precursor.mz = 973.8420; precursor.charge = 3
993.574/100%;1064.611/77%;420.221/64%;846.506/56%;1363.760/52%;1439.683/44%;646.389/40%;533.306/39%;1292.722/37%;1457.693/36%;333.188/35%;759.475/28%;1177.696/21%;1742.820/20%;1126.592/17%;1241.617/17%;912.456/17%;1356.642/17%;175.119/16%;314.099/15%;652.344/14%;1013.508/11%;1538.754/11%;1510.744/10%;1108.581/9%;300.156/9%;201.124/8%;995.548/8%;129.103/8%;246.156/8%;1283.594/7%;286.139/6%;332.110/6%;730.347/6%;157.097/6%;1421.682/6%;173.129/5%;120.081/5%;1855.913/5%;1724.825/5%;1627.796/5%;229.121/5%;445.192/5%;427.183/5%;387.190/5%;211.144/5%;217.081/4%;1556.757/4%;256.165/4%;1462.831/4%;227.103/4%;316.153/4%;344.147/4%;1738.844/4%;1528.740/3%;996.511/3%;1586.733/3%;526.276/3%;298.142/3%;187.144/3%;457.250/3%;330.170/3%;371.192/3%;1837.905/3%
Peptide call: GVVGTHTPYTLDDTVADLAFSLILSSAR (99%)
Modified residues: none | Calculated mass: 2918.5026 Da | Mass error: +0.6 ppm | Intensity explained: 92% | Backbone bonds with an ion: 22 of 27 | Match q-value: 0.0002 | Protein: Probable 2-ketogluconate reductase (yvcT, O32264) | Location: 92-119 | Protein's organism: Bacillus subtilis | Measured neutral mass: 2918.504 Da
What each peak is: 120.081 F immonium, 129.103 a2, 157.097 b2, 173.129 int TV-CO, 175.119 y1, 201.124 int TV, 217.081 int DT, 229.121 int LD, 246.156 y2, 256.165 b3, 286.139 int VAD, 298.142 int DTV-H2O, 300.156 int ADL, 314.099 int DDT-H2O, 316.153 int DTV, 332.110 int DDT, 333.188 y3, 344.147 int LDD, 371.192 int ADLA, 387.190 int DTVA, 420.221 y4, 445.192 int TLDD, 533.306 y5, 646.389 y6, 652.344 b7, 759.475 y7, 846.506 y8, 912.456 b9, 993.574 y9, 1013.508 b10, 1064.611 y10, 1108.581 b11-H2O, 1126.592 b11, 1177.696 y11, 1241.617 b12, 1292.722 y12, 1356.642 b13, 1363.760 y13, 1439.683 b14-H2O, 1457.693 b14, 1462.831 y14, 1538.754 b15-H2O, 1556.757 b15, 1627.796 b16, 1724.825 b17-H2O, 1742.820 b17, 1837.905 b18-H2O, 1855.913 b18

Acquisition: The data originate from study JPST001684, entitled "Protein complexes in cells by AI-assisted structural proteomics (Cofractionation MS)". Sample source (organism): Bacillus subtilis subsp. subtilis str. 168. Sample details: strain: 168. The digesting enzyme was trypsin. Analysis was carried out on Q Exactive.